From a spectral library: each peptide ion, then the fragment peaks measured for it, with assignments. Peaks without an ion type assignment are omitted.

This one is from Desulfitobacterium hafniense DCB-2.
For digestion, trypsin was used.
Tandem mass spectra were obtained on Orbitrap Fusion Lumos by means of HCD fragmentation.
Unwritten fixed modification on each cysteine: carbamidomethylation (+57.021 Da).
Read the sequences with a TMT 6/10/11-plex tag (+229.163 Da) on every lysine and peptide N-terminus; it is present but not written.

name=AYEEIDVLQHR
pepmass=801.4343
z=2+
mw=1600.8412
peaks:
(110.072 399) imm H
(158.094 101) y1-17
(175.120 669) y1
(230.172 999) tag ion
(273.214 238) a1
(295.154 190) y2-17
(301.210 398) b1
(312.180 250) y2
(422.159 133) YEE internal
(464.275 230) b2
(565.324 122) a3
(593.319 243) b3
(652.394 597) y5
(722.364 230) b4
(767.422 147) y6
(950.474 823) b6
(951.478 901) b6+i
(1049.543 136) b7
(1138.597 116) y9
END
Confidence in the match: high, 99%

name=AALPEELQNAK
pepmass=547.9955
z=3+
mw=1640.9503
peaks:
(101.072 31) imm Q
(102.056 61) imm E
(199.110 40) PE-28 internal
(227.105 116) PE internal
(230.173 202) tag ion
(242.153 43) LQ internal
(243.111 19) QN internal
(259.095 14) EE internal
(273.216 39) a1
(301.211 119) b1
(338.139 27) PEE-18 internal
(344.254 56) a2
(356.149 124) PEE internal
(372.249 432) b2
(376.281 355) y1
(447.319 318) y2
(457.340 100) a3
(469.235 11) LPEE internal
(485.335 999) b3
(544.336 71) y3-17
(561.363 430) y3
(582.389 14) b4
(671.412 16) y4-18
(672.397 147) y4-17
(683.438 54) a5
(689.423 122) y4
(711.433 293) b5
(802.509 16) y5
(812.482 85) a6
(822.467 14) b6-18
(840.477 365) b6
(925.568 11) a7
(953.563 37) b7
END
Confidence in the match: high, 99%

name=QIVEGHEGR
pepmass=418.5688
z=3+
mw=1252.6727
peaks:
(102.056 54) imm E
(110.072 305) imm H
(112.088 19) imm R-17
(158.094 74) y1-17
(167.094 68) GH-28 internal
(175.121 113) y1
(195.090 119) GH internal
(215.116 40) y2-17
(230.172 195) tag ion
(232.143 245) y2
(239.116 23) HE-28 internal
(249.101 18) HE-18 internal
(249.627 151) y4^2
(267.111 51) HE internal
(278.138 51) y5^2
(306.123 95) EGH-18 internal
(324.133 109) EGH internal
(330.237 173) a1
(333.655 22) y6-18^2
(343.176 45) y3-18
(344.160 18) y3-17
(358.232 999) b1
(361.187 301) y3
(381.156 11) GHEG internal
(443.323 159) a2
(453.177 21) EGHE internal
(471.318 606) b2
(481.220 21) y4-17
(498.247 94) y4
(538.242 21) y5-17
(542.392 31) a3
(555.269 261) y5
(570.387 161) b3
(666.301 91) y6-18
(671.436 24) a4
(684.312 209) y6
(699.430 78) b4
(756.452 71) b5
(783.381 58) y7
(896.465 21) y8
END
Confidence in the match: high, 99%

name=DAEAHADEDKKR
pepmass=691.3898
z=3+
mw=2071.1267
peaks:
(110.072 193) imm H
(175.120 483) y1
(230.172 999) tag ion
(345.200 414) b1
(416.237 244) b2
(445.325 498) y3^2
(545.283 250) b3
(567.361 430) y5^2
(616.320 491) b4
(685.715 279) precursor-17^3
(889.647 249) y3
(939.444 476) b7
(1183.519 387) b9
END
Confidence in the match: high, 99%